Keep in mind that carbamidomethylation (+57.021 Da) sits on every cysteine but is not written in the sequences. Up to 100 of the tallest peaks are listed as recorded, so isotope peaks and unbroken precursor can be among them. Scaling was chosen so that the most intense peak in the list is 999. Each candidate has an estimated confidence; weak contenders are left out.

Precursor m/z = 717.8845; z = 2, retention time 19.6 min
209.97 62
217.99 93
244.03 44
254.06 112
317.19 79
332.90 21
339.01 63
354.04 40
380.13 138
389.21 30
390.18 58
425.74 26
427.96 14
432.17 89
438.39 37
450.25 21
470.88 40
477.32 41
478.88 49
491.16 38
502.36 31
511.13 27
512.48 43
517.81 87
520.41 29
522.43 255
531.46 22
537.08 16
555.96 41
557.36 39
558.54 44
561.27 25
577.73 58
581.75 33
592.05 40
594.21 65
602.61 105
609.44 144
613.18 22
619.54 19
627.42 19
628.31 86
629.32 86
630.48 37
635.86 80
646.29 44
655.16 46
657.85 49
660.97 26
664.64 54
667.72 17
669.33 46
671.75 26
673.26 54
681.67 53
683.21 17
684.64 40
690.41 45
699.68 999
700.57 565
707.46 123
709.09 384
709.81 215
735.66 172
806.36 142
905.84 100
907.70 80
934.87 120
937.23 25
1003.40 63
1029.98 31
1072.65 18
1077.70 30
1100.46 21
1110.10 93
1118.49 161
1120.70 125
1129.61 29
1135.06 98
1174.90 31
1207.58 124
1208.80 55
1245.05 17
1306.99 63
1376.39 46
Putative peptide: KVSSQVSSSLN(+0.98)AAR
Estimated confidence: 99%
Could also be: nothing close
Molecular formula: C58H103N19O23 | Bonds covered: 5 of 13 | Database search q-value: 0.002 | Source protein: HdeD domain-containing protein (H641_01763, U1FFQ5) | Protein positions: 168-181
Peaks accounted for:
317.19,y3
432.17,y4
806.36,y8
1120.70,y11
1207.58,y12
629.32,b6
1003.40,b10
1118.49,b11
1100.46,b11-H2O
709.09,p-H2O++
709.81,p-NH3++
630.48,b6 13C

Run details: Sample origin: Cutibacterium granulosum DSM 20700. The digestion used trypsin. MS/MS on Orbitrap Fusion Lumos, fragmentation by CID. Fragment m/z values are accurate only to about 0.5.